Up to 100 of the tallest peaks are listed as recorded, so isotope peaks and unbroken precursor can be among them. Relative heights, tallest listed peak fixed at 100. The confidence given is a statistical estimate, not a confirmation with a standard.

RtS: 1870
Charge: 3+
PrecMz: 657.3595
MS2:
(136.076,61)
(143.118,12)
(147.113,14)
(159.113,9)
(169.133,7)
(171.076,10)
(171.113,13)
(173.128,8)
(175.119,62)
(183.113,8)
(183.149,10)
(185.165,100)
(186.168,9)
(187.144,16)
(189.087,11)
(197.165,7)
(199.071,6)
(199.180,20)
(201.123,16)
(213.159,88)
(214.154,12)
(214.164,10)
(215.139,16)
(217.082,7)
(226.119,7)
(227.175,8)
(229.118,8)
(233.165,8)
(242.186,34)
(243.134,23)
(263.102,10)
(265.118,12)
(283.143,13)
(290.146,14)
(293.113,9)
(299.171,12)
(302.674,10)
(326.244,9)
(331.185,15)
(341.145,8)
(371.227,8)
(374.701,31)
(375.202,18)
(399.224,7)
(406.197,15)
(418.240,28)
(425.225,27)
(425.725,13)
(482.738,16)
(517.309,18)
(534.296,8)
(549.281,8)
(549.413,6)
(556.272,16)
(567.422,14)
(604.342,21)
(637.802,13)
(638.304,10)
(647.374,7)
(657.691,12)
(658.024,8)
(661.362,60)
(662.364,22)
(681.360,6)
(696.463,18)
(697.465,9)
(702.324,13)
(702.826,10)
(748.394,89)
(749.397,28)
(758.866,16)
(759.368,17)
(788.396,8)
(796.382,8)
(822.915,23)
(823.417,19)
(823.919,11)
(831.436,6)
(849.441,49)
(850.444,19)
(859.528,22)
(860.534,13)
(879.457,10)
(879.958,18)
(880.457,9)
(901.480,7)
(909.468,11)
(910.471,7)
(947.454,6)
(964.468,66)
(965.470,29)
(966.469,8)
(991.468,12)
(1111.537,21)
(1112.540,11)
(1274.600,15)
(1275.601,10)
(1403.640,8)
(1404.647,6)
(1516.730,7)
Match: VLIKLEYFN(+0.98)TSGSVKDR
Match confidence: 99%
PTMs: deamidation on N9; Formula: C89H144N22O28; Theoretical neutral mass: 1969.0520 Da; Error: +2.3 ppm; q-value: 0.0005; Neutral mass: 1969.057 Da
Annotated peaks: 136.08 (imm Y) | 171.08 (internal-TS-H2O) | 175.12 (y1) | 185.17 (a2) | 186.17 (a2 isotope) | 189.09 (internal-TS) | 199.07 (internal-N(+0.98)T-H2O) | 199.18 (internal-LI-CO) | 213.16 (b2) | 214.16 (b2 isotope) | 215.14 (internal-LE-CO) | 217.08 (internal-N(+0.98)T) | 227.18 (internal-LI) | 242.19 (internal-IK) | 243.13 (internal-LE) | 263.10 (internal-FN(+0.98)) | 265.12 (internal-EY-CO) | 290.15 (y2) | 293.11 (internal-EY) | 302.67 (y5++) | 326.24 (b3) | 331.19 (y6++) | 371.23 (internal-KLE) | 374.70 (y7++) | 375.20 (y7++ isotope) | 406.20 (internal-LEY) | 418.24 (y3) | 425.23 (y8++) | 425.73 (y8++ isotope) | 482.74 (y9++) | 517.31 (y4) | 534.30 (internal-KLEY) | 549.41 (b5-H2O) | 556.27 (y10++) | 567.42 (b5) | 604.34 (y5) | 637.80 (y11++) | 638.30 (y11++ isotope) | 661.36 (y6) | 662.36 (y6 isotope) | 696.46 (b6) | 697.47 (b6 isotope) | 702.32 (y12++) | 702.83 (y12++ isotope) | 748.39 (y7) | 749.40 (y7 isotope) | 758.87 (y13++) | 759.37 (y13++ isotope) | 822.92 (y14++) | 823.42 (y14++ isotope) | 823.92 (y14++ 2nd isotope) | 831.44 (y8-H2O) | 849.44 (y8) | 850.44 (y8 isotope) | 859.53 (b7) | 860.53 (b7 isotope) | 879.46 (y15++) | 879.96 (y15++ isotope) | 880.46 (y15++ 2nd isotope) | 964.47 (y9) | 965.47 (y9 isotope) | 966.47 (y9 2nd isotope) | 1111.54 (y10) | 1112.54 (y10 isotope) | 1274.60 (y11) | 1275.60 (y11 isotope) | 1403.64 (y12) | 1404.65 (y12 isotope) | 1516.73 (y13)

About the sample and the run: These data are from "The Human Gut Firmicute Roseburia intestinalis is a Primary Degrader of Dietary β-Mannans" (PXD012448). Sample source (organism): Roseburia intestinalis L1-82. Peptides were produced with trypsin as the protease. The spectra come from Q Exactive, and fragmentation was by HCD.